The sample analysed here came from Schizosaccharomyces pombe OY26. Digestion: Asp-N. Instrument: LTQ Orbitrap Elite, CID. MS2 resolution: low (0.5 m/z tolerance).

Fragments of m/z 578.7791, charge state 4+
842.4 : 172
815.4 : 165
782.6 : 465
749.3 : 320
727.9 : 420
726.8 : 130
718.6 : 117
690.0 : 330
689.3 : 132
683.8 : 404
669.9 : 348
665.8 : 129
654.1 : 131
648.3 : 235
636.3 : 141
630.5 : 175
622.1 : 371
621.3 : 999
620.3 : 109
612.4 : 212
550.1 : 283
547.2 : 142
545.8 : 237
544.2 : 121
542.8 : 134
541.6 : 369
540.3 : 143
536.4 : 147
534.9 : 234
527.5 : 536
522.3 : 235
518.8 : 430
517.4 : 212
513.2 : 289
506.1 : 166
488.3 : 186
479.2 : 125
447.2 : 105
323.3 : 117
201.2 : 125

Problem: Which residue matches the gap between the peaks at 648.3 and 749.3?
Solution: A gap of 101.0 fits threonine (T), residue mass 101.0.

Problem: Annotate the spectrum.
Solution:
* 488.3 = y4
* 648.3 = y5
* 749.3 = y6
* 536.4 = y9 2+
* 621.3 = b11 2+
* 669.9 = b12 2+
* 447.2 = b12 3+
* 718.6 = b13 2+
* 782.6 = b14 2+
* 727.9 = b19 3+
* 201.2 = y3 2+ or a2
* 612.4 = b11-H2O 2+ or y16-H2O 3+

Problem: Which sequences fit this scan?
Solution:
#1 DLC(cam)AKHGVEC(cam)APPQTC(cam)SRLL (near certain, 99%)